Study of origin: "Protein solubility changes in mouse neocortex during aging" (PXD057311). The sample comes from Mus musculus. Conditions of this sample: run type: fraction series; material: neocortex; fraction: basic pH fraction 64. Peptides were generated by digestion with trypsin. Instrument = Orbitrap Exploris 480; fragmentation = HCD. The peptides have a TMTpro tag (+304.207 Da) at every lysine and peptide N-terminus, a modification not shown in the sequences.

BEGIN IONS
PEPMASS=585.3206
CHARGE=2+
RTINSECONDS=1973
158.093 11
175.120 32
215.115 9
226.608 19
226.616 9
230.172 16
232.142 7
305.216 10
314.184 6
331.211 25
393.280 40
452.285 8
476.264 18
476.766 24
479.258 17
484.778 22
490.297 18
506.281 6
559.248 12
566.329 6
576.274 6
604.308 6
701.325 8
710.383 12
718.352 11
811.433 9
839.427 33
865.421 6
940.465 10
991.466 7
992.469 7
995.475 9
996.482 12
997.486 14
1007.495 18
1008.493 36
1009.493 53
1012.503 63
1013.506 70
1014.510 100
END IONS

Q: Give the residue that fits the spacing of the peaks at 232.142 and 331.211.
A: The gap comes to 99.069. The residue that fits is valine (V), residue mass 99.068.

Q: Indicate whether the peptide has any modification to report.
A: Negative.

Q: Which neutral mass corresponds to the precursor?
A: Take the m/z, subtract 1.00728, multiply what remains by 2, and you get 1168.627 Da.

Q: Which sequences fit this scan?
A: FNSGEVGR 99%

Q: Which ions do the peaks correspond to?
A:
158.093: y1-NH3
175.120: y1
215.115: y2-NH3
232.142: y2
305.216: intact tag
314.184: y3-NH3
331.211: y3
452.285: b1
566.329: b2
604.308: y6
701.325: y7-NH3
710.383: b4
718.352: y7
811.433: a5
839.427: b5

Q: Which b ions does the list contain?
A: b1, b2, b4 and b5.

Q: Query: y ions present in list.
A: y1, y2, y3, y6 and y7.

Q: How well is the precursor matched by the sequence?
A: Computed m/z 585.3153, giving +9.0 ppm error.